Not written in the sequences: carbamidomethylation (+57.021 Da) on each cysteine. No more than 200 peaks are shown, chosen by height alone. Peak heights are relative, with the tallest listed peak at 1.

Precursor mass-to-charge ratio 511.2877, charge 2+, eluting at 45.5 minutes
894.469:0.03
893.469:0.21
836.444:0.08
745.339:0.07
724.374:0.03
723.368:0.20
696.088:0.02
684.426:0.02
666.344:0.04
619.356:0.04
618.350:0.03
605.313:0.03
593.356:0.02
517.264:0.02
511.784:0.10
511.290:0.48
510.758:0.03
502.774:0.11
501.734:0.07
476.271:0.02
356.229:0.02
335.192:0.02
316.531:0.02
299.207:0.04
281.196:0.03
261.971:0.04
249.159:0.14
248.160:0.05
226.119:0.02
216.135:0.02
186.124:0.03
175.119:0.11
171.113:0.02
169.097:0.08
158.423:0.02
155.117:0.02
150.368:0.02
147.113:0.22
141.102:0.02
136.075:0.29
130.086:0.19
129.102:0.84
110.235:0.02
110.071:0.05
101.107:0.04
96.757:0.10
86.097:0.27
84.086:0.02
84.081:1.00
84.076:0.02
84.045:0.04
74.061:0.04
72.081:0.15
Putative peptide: KGIGPAYSTK [confident]
Calculated mass: 1020.5604 Da | Bonds covered: 7 of 9 | Source protein: Adenylosuccinate synthetase (TRIADDRAFT_26635, B3S0D3) | Location: 150-159 | Observed mass: 1020.561 Da | Order taken from the database: P5-Y7
Interpreted peaks: 84.081 = Imm-K-NH3 | 129.102 = y1-H2O | 511.290 = prec++ | 136.075 = Imm-Y | 86.097 = Imm-L/I | 147.113 = y1 | 893.469 = y9 | 723.368 = y7 | 130.086 = y1-NH3 | 502.774 = prec-NH3++ | 836.444 = y8 | 169.097 = b2-NH3 | 248.160 = y2 | 666.344 = y6 | 299.207 = b3 | 74.061 = Imm-T | 101.107 = a1 | 186.124 = b2 | 894.469 = y9 isotope | 724.374 = y7 isotope | 281.196 = b3-H2O | 335.192 = y3 | 356.229 = b4 | 226.119 = GPA internal

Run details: Sample: Trichoplax sp. H2. Recorded for this sample: material: whole animals. Enzymatic digestion was performed using trypsin. Spectra were acquired by HCD fragmentation; the instrument was Q Exactive.